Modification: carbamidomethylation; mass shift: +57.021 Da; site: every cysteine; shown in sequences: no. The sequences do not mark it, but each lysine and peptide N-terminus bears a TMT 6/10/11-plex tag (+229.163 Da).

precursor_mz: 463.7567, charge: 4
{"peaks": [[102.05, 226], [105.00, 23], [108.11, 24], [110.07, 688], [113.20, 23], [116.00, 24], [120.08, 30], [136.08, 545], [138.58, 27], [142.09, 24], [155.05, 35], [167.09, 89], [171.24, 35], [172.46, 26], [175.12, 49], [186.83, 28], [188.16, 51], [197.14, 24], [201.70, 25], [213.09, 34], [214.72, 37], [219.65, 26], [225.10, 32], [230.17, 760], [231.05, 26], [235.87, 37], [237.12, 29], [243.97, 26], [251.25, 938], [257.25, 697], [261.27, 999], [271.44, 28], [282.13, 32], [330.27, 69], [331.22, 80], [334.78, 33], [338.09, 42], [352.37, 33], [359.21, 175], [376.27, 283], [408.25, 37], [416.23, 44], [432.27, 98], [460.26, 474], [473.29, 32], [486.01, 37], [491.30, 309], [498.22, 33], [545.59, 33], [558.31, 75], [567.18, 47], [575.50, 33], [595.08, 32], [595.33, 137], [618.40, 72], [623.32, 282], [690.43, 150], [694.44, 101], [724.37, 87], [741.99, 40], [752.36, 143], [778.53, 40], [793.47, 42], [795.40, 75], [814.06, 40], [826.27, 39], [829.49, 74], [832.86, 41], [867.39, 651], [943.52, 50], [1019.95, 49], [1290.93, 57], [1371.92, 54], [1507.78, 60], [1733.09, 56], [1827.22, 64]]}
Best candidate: ETYEDHKDK (near certain, 99%)
Modified residues: only the fixed ones
Formula: C73[13C]12H133N16[15N]3O26
Calculated monoisotopic mass: 1850.9983 Da
Matched intensity: 49%
From protein: Dynein heavy chain, axonemal (MGAL_10B018576, A0A8B6FGA8)
Protein's organism: Mytilus galloprovincialis
Neutral mass: 1850.998 Da
Residues the ladder does not order: H6-K7
Ions assigned: 102.05 [immonium E], 110.07 [immonium H], 136.08 [immonium Y], 230.17 [whole tag], 331.22 [a1], 359.21 [b1], 376.27 [y1], 432.27 [a2], 460.26 [b2], 473.29 [y2-H2O], 491.30 [y2], 595.33 [a3], 623.32 [b3], 724.37 [a4], 752.36 [b4], 867.39 [b5]

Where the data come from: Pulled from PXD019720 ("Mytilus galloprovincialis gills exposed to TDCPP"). This sample is of Mytilus galloprovincialis origin. Experimental condition: run type: fraction series; material: gills; mixed conditions: control, solvent control (acetone) and TDCPP 10 µg/L at 7 and 28 days; extract: high pH reversed-phase peptide fraction; fraction: fraction 2. For digestion, trypsin was used. Tandem mass spectra were obtained on LTQ Orbitrap Elite.